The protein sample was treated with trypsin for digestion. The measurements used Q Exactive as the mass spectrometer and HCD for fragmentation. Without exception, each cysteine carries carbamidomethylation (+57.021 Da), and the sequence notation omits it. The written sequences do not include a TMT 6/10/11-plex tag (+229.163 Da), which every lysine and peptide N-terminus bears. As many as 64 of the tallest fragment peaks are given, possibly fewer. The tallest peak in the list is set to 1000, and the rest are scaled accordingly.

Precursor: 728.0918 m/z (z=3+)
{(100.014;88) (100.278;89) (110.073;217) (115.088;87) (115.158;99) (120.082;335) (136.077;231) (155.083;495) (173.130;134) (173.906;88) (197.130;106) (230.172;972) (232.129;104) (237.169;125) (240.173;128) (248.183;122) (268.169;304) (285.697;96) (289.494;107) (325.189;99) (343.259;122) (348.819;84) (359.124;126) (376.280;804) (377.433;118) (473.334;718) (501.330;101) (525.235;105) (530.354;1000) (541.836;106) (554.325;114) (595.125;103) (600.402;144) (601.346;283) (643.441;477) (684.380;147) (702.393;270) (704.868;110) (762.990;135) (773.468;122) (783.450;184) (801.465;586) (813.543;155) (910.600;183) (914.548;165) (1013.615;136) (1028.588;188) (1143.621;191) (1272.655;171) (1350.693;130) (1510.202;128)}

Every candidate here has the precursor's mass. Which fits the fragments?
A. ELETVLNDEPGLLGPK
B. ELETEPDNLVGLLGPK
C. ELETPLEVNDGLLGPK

A fits best. b and y ions that find a matching peak: 14 for A, 8 for B and 8 for C.

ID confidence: very high, 99%
Peaks accounted for:
155.083,internal PG
230.172,cleaved tag
237.169,y2^2
268.169,internal PGL
359.124,internal NDE
376.280,y1
473.334,y2
530.354,y3
601.346,b3
643.441,y4
684.380,b4-H2O
702.393,b4
773.468,a5
783.450,b5-H2O
801.465,b5
813.543,y6
910.600,y7
914.548,b6
1028.588,b7
1143.621,b8
1272.655,b9